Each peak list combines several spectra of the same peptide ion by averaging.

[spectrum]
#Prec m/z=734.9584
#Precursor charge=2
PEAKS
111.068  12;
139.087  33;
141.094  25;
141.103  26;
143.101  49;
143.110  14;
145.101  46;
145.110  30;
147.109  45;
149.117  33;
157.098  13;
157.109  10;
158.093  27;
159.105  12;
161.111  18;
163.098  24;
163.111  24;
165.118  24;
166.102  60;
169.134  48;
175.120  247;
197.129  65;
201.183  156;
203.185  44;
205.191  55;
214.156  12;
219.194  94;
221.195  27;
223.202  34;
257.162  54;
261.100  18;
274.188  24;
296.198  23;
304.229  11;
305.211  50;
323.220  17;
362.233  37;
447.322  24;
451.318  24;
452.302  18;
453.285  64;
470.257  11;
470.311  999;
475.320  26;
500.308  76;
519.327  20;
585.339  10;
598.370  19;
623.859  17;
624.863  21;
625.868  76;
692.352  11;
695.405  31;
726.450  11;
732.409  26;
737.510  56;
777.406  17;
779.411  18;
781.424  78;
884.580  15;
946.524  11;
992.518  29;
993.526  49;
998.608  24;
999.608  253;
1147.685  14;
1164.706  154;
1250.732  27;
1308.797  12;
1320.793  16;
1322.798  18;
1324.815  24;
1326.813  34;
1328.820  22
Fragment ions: y1 +R = 175.120; y2 +V = 274.188; y4 +PV = 470.311; y5 +D = 585.339; y6 +F = 732.409; b1 +(itraq8)-K(itraq8) = 737.510; b2 +F = 884.580; b3 +D = 999.608; b5++ +PV = 598.370; y1-H2O = 157.109; y1-NH3 = 158.093; y2-NH3 = 257.162; y4-H2O = 452.302; y4-NH3 = 453.285; p-NH3++ = 726.450; PV-CO internal = 169.134; PV internal = 197.129; PVV internal = 296.198; cleaved tag = 305.211
Hits:
- (itraq8)-K(itraq8)FDPVVR	0.98
Monoisotopic mass: 1467.9023 Da | Protein match: Large ribosomal subunit protein bL33 (rpmG, P0A7N9)

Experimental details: The analysed material came from Escherichia coli. Precursor fragmentation: HCD.